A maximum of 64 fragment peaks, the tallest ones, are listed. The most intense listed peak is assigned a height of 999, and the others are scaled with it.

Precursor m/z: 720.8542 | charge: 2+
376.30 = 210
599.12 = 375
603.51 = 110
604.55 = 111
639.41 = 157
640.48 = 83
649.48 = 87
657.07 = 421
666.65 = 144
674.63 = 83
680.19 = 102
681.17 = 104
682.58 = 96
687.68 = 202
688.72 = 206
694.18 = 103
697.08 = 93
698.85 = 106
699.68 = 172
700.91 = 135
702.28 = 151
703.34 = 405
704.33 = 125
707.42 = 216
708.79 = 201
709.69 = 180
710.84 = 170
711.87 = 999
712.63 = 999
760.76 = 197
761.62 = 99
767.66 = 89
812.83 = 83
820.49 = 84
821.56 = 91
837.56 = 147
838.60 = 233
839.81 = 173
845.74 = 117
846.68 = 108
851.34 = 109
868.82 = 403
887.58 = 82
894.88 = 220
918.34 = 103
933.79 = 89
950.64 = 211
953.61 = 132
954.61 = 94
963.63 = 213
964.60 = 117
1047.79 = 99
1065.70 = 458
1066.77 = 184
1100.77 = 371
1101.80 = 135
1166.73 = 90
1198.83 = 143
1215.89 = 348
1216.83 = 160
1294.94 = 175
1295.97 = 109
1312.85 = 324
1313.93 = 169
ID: KPDFDAYIDTQK [very strong]
Molecular formula: C65H97N15O22
Theoretical neutral mass: 1439.6933 Da
Matched intensity: 41%
Cleavages seen: 10 of 11
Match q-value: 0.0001
Neutral mass: 1439.694 Da
Identified fragments: 711.87: precursor-18^2 | 1065.70: b(9) | 657.07: y(11)^2 | 1100.77: y(9) | 1215.89: y(10) | 1312.85: y(11) | 838.60: y(7) | 950.64: b(8) | 376.30: y(3) | 1066.77: b(9) isotope | 1313.93: y(11) isotope | 1216.83: y(10) isotope | 837.56: b(7) | 1101.80: y(9) isotope | 953.61: y(8) | 604.55: y(5) | 603.51: b(5) | 954.61: y(8) isotope | 821.56: y(7)-17 | 1166.73: b(10) | 767.66: y(6) | 674.63: b(6)

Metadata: Sample: Selaginella moellendorffii. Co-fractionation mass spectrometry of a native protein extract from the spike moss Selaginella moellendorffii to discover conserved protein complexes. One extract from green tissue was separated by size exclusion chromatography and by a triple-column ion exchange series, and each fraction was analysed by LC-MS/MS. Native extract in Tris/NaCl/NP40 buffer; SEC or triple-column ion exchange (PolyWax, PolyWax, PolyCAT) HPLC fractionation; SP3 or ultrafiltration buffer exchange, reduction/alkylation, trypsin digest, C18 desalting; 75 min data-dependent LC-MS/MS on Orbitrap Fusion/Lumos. Conditions of this sample: run type: fraction series; material: green tissue; extract: native protein extract, size exclusion chromatography; fraction: SEC fraction 26. The peptides result from digestion with trypsin. The spectra were recorded on Orbitrap Fusion Lumos. MS2 resolution: low (0.5 m/z tolerance).